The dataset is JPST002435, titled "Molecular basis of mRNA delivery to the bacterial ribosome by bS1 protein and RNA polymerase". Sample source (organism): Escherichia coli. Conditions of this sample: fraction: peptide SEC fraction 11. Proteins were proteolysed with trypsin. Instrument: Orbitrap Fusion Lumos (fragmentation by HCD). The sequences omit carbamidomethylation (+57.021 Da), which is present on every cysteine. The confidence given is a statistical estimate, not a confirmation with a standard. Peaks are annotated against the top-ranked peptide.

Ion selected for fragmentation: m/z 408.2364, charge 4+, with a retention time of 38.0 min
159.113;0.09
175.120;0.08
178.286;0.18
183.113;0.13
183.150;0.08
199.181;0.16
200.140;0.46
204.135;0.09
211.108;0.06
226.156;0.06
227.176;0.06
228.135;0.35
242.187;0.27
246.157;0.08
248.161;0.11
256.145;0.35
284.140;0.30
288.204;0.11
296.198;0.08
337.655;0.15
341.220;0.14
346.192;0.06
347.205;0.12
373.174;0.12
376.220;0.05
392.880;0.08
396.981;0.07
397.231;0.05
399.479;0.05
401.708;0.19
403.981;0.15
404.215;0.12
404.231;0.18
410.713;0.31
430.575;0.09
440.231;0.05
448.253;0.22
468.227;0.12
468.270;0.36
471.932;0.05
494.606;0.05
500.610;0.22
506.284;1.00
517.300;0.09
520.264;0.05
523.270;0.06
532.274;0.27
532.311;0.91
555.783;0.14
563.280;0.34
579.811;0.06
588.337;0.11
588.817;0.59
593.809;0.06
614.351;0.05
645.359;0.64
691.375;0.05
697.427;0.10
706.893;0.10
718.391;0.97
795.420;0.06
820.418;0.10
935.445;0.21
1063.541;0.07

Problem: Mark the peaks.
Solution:
m/z 175.120: y1 +R
m/z 246.157: y2 +A
m/z 347.205: y3 +T
m/z 448.253: y4 +T
m/z 563.280: y5 +D
m/z 691.375: y6 +K
m/z 346.192: y6^2
m/z 820.418: y7 +E
m/z 410.713: y7^2
m/z 935.445: y8 +D
m/z 468.227: y8^2
m/z 1063.541: y9 +K
m/z 532.274: y9^2
m/z 588.817: y10^2 +L
m/z 392.880: y10^3
m/z 645.359: y11^2 +I
m/z 430.575: y11^3
m/z 468.270: y12^3 +L
m/z 506.284: y13^3 +N
m/z 228.135: b2 +IN
m/z 341.220: b3 +L
m/z 401.708: y7-18^2
m/z 523.270: y9-18^2
m/z 579.811: y10-18^2
m/z 211.108: b2-17
m/z 200.140: a2
m/z 403.981: precursor-17^4
m/z 199.181: internal LI-28
m/z 227.176: internal LI
m/z 242.187: internal LK
m/z 373.174: internal KDE
m/z 404.231: precursor-17^4+i

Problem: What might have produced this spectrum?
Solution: INLILKDEKDTTAR - 99%

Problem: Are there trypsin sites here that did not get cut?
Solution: 2, on the C-terminal side of K6 and K9.

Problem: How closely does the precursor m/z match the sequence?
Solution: With a calculated m/z of 408.2347, the error comes to +4.1 ppm.

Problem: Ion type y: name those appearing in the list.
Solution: y1, y2, y3, y4, y5, y6, y7, y8, y9, y10, y11, y12 and y13.